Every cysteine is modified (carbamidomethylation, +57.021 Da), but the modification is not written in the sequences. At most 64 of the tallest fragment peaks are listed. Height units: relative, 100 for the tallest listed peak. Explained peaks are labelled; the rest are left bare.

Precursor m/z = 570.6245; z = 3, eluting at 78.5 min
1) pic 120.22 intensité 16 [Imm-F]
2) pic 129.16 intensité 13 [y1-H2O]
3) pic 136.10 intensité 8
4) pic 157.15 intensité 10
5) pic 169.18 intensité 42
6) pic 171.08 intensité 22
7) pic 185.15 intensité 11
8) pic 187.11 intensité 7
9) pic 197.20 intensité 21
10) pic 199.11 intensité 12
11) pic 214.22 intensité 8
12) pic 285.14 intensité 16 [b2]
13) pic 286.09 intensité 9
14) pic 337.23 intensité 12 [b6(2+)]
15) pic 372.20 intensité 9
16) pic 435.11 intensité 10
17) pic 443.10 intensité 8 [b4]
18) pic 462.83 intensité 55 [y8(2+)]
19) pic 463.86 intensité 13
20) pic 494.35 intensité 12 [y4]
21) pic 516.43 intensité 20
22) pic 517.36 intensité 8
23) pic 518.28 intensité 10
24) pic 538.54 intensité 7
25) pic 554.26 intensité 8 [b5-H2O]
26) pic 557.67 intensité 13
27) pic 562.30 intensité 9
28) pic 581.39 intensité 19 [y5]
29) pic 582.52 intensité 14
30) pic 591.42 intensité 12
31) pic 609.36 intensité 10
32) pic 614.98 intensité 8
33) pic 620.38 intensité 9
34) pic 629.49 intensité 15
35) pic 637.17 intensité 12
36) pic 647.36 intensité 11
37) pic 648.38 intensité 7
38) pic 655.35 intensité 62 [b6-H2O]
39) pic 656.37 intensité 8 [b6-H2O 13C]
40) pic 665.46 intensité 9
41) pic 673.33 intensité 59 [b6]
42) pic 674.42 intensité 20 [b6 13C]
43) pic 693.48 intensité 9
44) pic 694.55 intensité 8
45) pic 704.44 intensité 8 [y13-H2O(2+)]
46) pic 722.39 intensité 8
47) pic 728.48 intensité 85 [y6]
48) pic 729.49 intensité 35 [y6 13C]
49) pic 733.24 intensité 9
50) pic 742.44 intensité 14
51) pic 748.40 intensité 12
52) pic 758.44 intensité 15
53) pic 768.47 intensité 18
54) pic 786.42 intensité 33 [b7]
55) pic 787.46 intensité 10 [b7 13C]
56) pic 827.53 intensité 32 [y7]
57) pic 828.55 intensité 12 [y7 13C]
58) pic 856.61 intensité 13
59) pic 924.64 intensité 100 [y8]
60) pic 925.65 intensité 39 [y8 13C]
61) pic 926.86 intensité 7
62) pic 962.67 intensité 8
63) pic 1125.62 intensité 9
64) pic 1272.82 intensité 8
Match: HM[+15.9949]TGETLPVFSSFLK
Confidence: very high
Modified residues: oxidation on M2
Molecular formula: C78H120N18O23S
Precursor error: +1.3 ppm
Share of listed intensity explained: 57%
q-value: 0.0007
Protein match: Phosphatidylserine decarboxylase proenzyme, mitochondrial (TGME49_225550, S8F0R8)
Residues: 280-294
Observed mass: 1708.852 Da

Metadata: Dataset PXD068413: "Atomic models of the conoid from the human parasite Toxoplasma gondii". The sample was obtained from Toxoplasma gondii. Digestion of the proteins employed trypsin. Data were collected on Orbitrap Eclipse. The fragment scans are low resolution (about ±0.5 m/z).